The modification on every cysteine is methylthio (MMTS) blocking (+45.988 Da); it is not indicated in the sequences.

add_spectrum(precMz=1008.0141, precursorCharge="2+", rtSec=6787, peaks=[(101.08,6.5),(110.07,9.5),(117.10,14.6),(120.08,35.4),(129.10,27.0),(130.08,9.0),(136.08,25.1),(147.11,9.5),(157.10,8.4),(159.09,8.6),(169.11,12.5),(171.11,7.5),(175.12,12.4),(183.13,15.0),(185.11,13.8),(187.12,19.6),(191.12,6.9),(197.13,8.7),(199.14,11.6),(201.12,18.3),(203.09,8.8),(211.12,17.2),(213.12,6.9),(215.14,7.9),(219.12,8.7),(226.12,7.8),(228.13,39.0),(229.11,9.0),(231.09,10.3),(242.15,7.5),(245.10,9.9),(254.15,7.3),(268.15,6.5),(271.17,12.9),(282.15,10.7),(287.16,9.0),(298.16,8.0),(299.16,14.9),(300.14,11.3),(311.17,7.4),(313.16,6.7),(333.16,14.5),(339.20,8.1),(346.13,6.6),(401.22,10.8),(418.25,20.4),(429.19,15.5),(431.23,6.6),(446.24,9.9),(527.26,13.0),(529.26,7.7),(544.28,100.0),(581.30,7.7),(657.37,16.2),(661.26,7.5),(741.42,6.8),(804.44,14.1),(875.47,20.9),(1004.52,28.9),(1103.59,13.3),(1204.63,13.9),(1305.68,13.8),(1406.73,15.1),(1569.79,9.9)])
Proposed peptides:
#1 FAGGLYTTTVEAFIPNTGR | 99%
Modifications: none; Chemical formula: C92H139N23O28; Calculated monoisotopic mass: 2014.0160 Da; Mass error: -1.2 ppm; Share of listed intensity explained: 46%; Bonds covered: 11 of 18; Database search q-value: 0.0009; Precursor neutral mass: 2014.014 Da
Fragment matches: 120.08 F immonium | 136.08 Y immonium | 175.12 y1 | 191.12 a2 | 228.13 int. GGL | 418.25 a5 | 446.24 b5 | 527.26 y5-NH3 | 544.28 y5 | 657.37 y6 | 804.44 y7 | 875.47 y8 | 1004.52 y9 | 1103.59 y10 | 1204.63 y11 | 1305.68 y12 | 1406.73 y13 | 1569.79 y14

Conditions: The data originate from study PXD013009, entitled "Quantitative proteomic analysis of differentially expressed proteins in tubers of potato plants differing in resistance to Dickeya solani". Species sampled: Solanum tuberosum. Conditions of this sample: material: tuber tissue. Protein cleavage by trypsin. The measurements were made on Q Exactive.